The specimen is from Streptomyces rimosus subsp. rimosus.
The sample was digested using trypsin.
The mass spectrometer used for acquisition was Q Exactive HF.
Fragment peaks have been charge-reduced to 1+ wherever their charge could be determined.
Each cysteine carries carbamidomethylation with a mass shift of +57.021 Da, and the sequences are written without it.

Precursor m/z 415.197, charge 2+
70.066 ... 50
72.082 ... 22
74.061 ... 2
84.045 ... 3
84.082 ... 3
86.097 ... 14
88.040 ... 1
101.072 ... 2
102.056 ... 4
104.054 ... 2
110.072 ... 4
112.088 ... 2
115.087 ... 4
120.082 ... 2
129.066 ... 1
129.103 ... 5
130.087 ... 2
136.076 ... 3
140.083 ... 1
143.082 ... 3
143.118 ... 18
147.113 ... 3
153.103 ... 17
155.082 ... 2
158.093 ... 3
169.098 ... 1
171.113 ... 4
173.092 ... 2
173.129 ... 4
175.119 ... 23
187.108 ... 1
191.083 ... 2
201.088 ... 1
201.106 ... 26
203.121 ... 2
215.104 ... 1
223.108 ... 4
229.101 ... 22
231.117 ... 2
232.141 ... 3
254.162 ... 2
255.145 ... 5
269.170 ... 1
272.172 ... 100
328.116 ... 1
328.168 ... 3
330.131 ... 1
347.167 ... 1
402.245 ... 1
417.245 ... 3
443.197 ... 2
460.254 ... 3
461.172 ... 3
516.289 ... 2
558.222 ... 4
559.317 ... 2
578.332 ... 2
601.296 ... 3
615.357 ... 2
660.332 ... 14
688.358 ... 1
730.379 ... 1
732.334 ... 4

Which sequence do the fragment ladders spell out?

The precursor, m/z 415.197 with charge state 2+, has neutral mass 828.379 Da.

y ions in order from the C-terminus, measured from water plus a proton (19.018):
y1 175.119: +156.101 = R
y2 272.172: +97.053 = P
y 601.296: +329.124 = a gap, left open
y 732.334: +131.038 = M
Intact peptide (MH+) less the final y ion: 97.05 = P

Reading the b ions from the N-terminus, with a proton (1.007) as the start:
b2 229.101: +228.094 = possibly D + L/I, or E + V, or M + P, or N + N
b3 328.168: +99.067 = V
b4 443.197: +115.029 = D
b5 558.222: +115.025 = D
Last b ion to MH+ minus water: 253.15 = possibly P + R

Record: peptide PMVDDPR, matched; mass 828.380 Da, calculated.

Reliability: 0.98
Fragment ions: 70.07 = Imm-P, 72.08 = Imm-V, 88.04 = Imm-D, 104.05 = Imm-M, 112.09 = Imm-R-NH3, 158.09 = y1-NH3, 175.12 = y1, 187.11 = int VD-CO, 201.11 = a2, 203.12 = int MV-CO, 215.10 = int VD, 229.10 = b2, 231.12 = int MV, 254.16 = y2-H2O, 255.15 = y2-NH3, 272.17 = y2, 328.12 = int DDP, 328.17 = b3, 330.13 = int VDD, 443.20 = b4, 461.17 = int MVDD, 558.22 = b5, 601.30 = y5, 732.33 = y6